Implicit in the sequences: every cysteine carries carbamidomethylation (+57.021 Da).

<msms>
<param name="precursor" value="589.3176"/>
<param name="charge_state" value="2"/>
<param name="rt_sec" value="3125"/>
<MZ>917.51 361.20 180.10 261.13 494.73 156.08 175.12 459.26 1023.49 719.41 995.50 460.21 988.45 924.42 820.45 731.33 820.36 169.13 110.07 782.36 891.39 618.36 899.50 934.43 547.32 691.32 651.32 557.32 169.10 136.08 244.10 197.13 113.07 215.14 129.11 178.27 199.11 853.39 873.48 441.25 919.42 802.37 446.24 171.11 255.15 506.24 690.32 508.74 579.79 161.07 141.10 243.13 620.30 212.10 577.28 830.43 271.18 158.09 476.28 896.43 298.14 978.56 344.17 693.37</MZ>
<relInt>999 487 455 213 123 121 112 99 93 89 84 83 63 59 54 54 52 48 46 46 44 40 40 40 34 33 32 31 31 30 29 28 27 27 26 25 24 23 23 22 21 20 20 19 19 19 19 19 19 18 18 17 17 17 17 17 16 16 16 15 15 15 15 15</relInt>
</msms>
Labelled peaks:
m/z 175.12: y1 +R
m/z 476.28: y4 +TTV
m/z 547.32: y5 +A
m/z 618.36: y6 +A
m/z 719.41: y7 +T
m/z 820.45: y8 +T
m/z 917.51: y9 +P
m/z 459.26: y9 2+
m/z 261.13: b2 +LM[Oxidation]
m/z 158.09: y1-NH3
m/z 899.50: y9-H2O
m/z 197.13: b2-CH4SO
m/z 557.32: parent-CH4SO 2+
Sequence: LM[Oxidation]PTTAATTVR [almost certain, 99%]
Monoisotopic mass: 1176.6173 Da; Mass error: +2.9 ppm; Explained intensity: 40%; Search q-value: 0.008; Protein: Hypothetical conserved protein (RHE_CH03121, Q2K5J9); Observed mass: 1176.621 Da; Stretches of unproven order: L1-M2, T8-V10

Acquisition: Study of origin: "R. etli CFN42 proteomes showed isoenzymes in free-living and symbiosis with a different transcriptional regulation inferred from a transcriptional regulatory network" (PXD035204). Sample organism: Rhizobium etli CFN 42. Sample details: strain: CFN42; material: free-living cells; setting: free-living culture; time: 6 h growth; medium: minimal medium with ammonium chloride and succinate. Proteolysis: trypsin. Which instrument and fragmentation? LTQ and HCD.